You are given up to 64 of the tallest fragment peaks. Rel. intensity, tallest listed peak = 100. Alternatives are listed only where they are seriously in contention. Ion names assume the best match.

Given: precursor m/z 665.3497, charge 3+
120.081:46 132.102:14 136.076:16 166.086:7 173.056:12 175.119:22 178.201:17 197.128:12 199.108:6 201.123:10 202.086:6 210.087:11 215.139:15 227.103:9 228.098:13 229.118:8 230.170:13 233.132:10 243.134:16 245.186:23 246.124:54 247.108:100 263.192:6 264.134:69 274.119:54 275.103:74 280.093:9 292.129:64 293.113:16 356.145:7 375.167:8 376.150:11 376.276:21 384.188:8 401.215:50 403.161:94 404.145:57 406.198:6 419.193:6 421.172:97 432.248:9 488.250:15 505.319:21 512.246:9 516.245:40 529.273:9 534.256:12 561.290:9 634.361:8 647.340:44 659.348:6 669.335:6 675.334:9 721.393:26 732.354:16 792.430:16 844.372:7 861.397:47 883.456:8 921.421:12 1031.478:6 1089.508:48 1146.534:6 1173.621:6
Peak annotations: y1 = 376.276, y2 = 505.319, y3 = 634.361, y4 = 721.393, y5 = 792.430, b2 = 432.248, b3 = 561.290, b4 = 675.334, b5 = 732.354, b6 = 861.397, b8 = 1089.508, b6-17 = 844.372, a4 = 647.340, whole tag = 230.170
Top hit: (tmt)-AMENGEIDLASEEK(tmt)
Chance of being right: 90%
Mods: a TMT 6/10/11-plex tag on the N-terminus and a TMT 6/10/11-plex tag on K14 | Chemical formula: C78[13C]8H142N18[15N]2O31S | Monoisotopic mass: 1993.0080 Da | Explained intensity: 20% | Backbone bonds with an ion: 11 of 13 | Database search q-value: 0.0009 | From protein: Oxysterol-binding protein-related protein 1 (Osbpl1a, Q91XL9) | Position in protein: 880-893 | Taxon: Mus musculus | Stretches of unproven order: A1-M2, I7-D8

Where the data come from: The biological material was derived from Mus musculus. Study of how liver-specific loss of the biotin ligase Hlcs, which removes all biotin-dependent carboxylation, changes the liver proteome. Livers of 24 h fasted Hlcs floxed mice injected with eGFP (control) or iCre virus were pooled in one TMT 10-plex set and fractionated into 24 fractions. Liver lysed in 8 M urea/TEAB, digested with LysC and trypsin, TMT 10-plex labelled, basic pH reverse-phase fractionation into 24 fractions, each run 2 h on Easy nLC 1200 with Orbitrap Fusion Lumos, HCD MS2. Protease: trypsin. Instrument and fragmentation method: Orbitrap Fusion Lumos, HCD.